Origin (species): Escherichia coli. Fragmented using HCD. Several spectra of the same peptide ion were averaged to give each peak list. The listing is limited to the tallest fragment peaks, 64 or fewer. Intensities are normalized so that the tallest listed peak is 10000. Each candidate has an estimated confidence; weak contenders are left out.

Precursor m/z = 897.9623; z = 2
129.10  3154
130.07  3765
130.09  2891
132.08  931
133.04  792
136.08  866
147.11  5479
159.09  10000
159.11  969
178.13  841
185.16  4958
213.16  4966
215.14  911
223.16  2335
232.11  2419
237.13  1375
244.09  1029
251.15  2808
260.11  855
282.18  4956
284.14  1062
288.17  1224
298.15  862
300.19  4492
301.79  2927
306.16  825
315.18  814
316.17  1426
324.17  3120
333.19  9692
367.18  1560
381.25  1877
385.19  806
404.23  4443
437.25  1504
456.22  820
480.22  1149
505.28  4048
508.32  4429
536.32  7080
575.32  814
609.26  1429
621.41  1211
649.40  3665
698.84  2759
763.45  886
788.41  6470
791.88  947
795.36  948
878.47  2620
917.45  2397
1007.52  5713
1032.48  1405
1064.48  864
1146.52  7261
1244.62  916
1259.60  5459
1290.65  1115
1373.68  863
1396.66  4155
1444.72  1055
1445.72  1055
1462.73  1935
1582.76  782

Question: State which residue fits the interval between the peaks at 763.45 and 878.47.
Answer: A gap of 115.02 fits aspartate (D), residue mass 115.03.

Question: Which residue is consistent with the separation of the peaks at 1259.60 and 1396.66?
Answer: Subtraction gives 137.06, which matches the residue mass of histidine (H) (137.06).

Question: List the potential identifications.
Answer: LVSVHINDEPWTAWK - 99%

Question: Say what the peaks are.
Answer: 147.11 = y1, 333.19 = y2, 404.23 = y3, 505.28 = y4, 788.41 = y6, 917.45 = y7, 1032.48 = y8, 1146.52 = y9, 1259.60 = y10, 1396.66 = y11, 698.84 = y11^2, 1582.76 = y13, 791.88 = y13^2, 213.16 = b2, 300.19 = b3, 536.32 = b5, 649.40 = b6, 763.45 = b7, 878.47 = b8, 1007.52 = b9, 1290.65 = b11, 1462.73 = b13, 129.10 = y1-18, 130.09 = y1-17, 315.18 = y2-18, 316.17 = y2-17, 282.18 = b3-18, 381.25 = b4-18, 1373.68 = b12-18, 1444.72 = b13-18, 1445.72 = b13-17, 185.16 = a2, 508.32 = a5, 621.41 = a6, 223.16 = internal HI-28, 237.13 = internal VH, 251.15 = internal HI, 284.14 = internal PW, 306.16 = internal SVH-18, 324.17 = internal SVH, 367.18 = internal PWT-18, 385.19 = internal PWT, 437.25 = internal SVHI, 456.22 = internal PWTA, 480.22 = internal HIND, 159.09 = W immonium

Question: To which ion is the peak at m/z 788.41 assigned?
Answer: m/z 788.41 is due to y6, that is, the last 6 residues (PWTAWK), charge 1+.

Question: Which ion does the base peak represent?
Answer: Ion: W immonium. m/z: 159.09. Corresponds to the immonium ion of tryptophan.

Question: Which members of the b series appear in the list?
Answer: b2, b3, b5, b6, b7, b8, b9, b11 and b13.

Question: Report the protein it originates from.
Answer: Aminopeptidase N (pepN, P04825), residues 61 to 75.